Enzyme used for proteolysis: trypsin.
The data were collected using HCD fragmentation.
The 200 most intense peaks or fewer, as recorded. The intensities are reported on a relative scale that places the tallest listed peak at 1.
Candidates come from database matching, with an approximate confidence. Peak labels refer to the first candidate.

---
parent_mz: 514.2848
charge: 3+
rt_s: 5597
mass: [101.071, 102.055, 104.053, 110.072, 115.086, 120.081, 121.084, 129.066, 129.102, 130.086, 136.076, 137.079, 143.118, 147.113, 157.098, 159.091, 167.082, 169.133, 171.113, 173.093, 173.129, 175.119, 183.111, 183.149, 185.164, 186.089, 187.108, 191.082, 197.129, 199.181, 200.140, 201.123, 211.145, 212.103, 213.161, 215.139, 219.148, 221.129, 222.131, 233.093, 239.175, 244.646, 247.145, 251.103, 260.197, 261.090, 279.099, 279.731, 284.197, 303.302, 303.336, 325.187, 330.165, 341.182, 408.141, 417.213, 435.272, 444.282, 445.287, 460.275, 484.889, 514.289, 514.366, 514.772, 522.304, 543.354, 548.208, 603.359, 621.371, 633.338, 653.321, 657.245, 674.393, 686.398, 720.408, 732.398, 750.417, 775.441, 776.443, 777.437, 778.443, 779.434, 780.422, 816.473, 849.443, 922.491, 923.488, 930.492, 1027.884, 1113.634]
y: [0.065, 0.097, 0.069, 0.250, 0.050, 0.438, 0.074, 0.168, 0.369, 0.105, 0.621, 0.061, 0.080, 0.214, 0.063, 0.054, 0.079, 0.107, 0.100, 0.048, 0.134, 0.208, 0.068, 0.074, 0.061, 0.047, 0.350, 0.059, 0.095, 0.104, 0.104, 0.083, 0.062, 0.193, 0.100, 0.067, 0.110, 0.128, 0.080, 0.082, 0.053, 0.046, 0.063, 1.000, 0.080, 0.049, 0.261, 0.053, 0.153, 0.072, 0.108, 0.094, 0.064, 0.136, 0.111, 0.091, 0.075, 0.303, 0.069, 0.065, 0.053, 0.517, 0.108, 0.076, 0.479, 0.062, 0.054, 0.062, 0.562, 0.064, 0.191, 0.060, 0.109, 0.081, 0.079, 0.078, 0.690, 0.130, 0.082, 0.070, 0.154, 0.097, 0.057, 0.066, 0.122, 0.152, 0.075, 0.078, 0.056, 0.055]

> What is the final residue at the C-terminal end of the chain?
Residue: lysine (K).

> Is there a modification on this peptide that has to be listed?
None to report.

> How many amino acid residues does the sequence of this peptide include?
14 residues long.

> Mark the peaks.
147.11	y1 +K
260.20	y2 +I
444.28	y4 +PS
543.35	y5 +V
674.39	y6 +M
775.44	y7 +T
201.12	b2 +SL
653.32	b6
129.10	y1-18
130.09	y1-17
183.11	b2-18
849.44	b8-18
173.13	a2
514.29	prec^3
104.05	immonium M
110.07	immonium H
445.29	y4+i
776.44	y7+i

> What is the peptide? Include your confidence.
{"SLHSIDLTMVPSIK": "very strong"}

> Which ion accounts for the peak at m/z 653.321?
The annotation at m/z 653.321 is b6, which stands for the first 6 residues (SLHSID), charge 1+.

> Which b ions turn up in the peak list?
b2 and b6.